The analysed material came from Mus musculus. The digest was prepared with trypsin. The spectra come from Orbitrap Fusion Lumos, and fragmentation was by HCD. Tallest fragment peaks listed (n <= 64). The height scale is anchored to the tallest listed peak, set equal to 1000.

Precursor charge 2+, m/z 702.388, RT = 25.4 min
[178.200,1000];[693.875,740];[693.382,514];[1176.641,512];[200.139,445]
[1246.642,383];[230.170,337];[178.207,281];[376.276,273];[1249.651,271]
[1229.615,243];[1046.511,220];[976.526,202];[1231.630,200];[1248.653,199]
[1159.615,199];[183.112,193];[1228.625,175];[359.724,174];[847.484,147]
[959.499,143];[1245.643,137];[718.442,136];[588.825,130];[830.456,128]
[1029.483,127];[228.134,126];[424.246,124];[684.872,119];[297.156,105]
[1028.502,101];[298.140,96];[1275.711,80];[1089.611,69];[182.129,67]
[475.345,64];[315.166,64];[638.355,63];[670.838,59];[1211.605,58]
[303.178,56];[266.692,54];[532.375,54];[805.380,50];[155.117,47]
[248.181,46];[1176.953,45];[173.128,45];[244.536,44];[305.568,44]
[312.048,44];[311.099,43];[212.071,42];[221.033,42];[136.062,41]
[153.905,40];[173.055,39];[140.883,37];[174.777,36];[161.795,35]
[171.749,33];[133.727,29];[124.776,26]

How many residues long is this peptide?
Number of residues: 10.

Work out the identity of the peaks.
  376.28 y(1)
  532.38 y(2)
  718.44 y(4)
  847.48 y(5)
  424.25 y(5)++
  976.53 y(6)
  1089.61 y(7)
  1176.64 y(8)
  588.83 y(8)++
  1275.71 y(9)
  638.36 y(9)++
  228.13 b(2)
  315.17 b(3)
  1028.50 b(9)
  830.46 y(5)-NH3
  959.50 y(6)-NH3
  1159.62 y(8)-NH3
  297.16 b(3)-H2O
  298.14 b(3)-NH3
  200.14 a(2)
  693.38 prec-H2O++
  693.88 prec-NH3++
  230.17 intact tag

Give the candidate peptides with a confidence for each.
QVSIEEGERK(+229.16)
Certainty: 99%

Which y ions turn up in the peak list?
y1, y2, y4, y5, y6, y7, y8 and y9.